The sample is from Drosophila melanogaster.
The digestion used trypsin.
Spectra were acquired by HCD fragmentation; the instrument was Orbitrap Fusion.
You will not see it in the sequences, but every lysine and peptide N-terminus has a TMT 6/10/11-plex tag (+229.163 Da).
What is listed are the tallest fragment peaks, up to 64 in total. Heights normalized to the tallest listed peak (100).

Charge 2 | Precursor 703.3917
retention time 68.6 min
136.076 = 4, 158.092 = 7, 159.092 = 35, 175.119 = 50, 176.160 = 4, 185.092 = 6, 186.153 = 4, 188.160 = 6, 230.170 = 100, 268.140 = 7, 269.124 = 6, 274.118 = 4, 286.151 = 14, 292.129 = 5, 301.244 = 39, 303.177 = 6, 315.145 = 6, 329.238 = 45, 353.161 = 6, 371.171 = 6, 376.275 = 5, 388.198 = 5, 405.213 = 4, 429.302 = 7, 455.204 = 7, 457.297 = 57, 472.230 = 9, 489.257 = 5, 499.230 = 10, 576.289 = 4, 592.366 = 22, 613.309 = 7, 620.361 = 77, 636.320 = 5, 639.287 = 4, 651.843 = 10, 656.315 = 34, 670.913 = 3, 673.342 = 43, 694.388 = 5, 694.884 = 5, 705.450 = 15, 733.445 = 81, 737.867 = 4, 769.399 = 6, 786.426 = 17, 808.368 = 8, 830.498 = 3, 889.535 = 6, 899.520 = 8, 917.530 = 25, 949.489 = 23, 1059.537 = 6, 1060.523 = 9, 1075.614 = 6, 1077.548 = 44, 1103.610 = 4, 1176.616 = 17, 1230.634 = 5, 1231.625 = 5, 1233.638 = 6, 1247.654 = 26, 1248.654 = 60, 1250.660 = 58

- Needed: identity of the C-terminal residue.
  R, that is, arginine.

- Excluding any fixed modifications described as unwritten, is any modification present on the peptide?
  No, there is none to report.

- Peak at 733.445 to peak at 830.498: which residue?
  The spacing of 97.053 matches proline (P), whose residue mass is 97.053.

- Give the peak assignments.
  {"175.12": "y1 +R", "303.18": "y2 +Q", "489.26": "y3 +W", "576.29": "y4 +S", "673.34": "y5 +P", "786.43": "y6 +L", "949.49": "y7 +Y", "1077.55": "y8 +Q", "329.24": "b1 +V", "457.30": "b2 +Q", "620.36": "b3 +Y", "733.45": "b4 +L", "830.50": "b5 +P", "917.53": "b6 +S", "1103.61": "b7 +W", "158.09": "y1-NH3", "286.15": "y2-NH3", "472.23": "y3-NH3", "656.32": "y5-NH3", "769.40": "y6-NH3", "1059.54": "y8-H2O", "1060.52": "y8-NH3", "899.52": "b6-H2O", "301.24": "a1", "429.30": "a2", "592.37": "a3", "705.45": "a4", "889.54": "a6", "1075.61": "a7", "694.39": "parent-H2O^2", "694.88": "parent-NH3^2", "185.09": "internal PS", "274.12": "internal SW", "292.13": "internal QY", "315.15": "internal WQ", "353.16": "internal PSW-H2O", "371.17": "internal PSW", "405.21": "internal QYL", "499.23": "internal PSWQ", "136.08": "Imm-Y", "159.09": "Imm-W", "230.17": "tag ion"}

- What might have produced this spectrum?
  VQYLPSWQR
Conf.: 99%
Also possible: -

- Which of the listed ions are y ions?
  y1, y2, y3, y4, y5, y6, y7 and y8.

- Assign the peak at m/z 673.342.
  You are looking at y5 at m/z 673.342, which corresponds to the last 5 residues (PSWQR), charge 1+.

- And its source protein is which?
  Staphylococcal nuclease domain-containing protein 1 (Tudor-SN, Q9W0S7), residues 525 to 533.